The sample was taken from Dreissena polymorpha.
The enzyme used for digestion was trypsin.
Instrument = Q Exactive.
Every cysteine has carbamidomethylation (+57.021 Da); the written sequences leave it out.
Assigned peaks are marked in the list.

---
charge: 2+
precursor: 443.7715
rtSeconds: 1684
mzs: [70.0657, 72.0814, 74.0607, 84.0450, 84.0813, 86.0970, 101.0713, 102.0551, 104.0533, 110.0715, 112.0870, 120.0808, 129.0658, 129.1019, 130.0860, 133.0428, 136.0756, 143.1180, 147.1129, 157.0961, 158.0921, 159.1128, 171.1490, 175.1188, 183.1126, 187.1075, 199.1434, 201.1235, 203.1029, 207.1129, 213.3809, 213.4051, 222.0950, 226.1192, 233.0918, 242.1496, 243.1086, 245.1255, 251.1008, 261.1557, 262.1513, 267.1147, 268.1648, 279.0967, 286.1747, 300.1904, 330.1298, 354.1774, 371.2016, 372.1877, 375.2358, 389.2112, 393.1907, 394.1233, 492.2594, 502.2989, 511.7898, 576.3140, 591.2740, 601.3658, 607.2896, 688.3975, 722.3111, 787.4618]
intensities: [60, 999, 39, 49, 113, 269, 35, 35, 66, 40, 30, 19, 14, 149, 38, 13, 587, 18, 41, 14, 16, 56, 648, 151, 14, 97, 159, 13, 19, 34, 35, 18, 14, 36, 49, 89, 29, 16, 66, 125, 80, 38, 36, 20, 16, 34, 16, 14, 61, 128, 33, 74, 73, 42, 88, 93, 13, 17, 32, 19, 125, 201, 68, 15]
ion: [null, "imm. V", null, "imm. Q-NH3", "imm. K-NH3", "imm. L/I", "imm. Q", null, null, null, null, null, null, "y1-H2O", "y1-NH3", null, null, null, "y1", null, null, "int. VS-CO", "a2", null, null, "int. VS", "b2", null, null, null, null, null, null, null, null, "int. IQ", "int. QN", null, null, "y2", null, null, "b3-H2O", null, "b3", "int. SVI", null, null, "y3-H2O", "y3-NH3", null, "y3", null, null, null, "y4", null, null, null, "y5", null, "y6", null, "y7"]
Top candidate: VVSVIQNK, very high, 99%
PTMs: none; Error: +0.1 ppm; Cleavages seen: 7 of 7; Order not fixed by the main ion series: none
Further peaks fit a co-eluting peptide: YDDVMSR (2+, m/z 443.19): 175.1188 [y1] | 262.1513 [y2] | 279.0967 [b2] | 393.1907 [y3] | 394.1233 [b3] | 492.2594 [y4] | 607.2896 [y5] | 722.3111 [y6]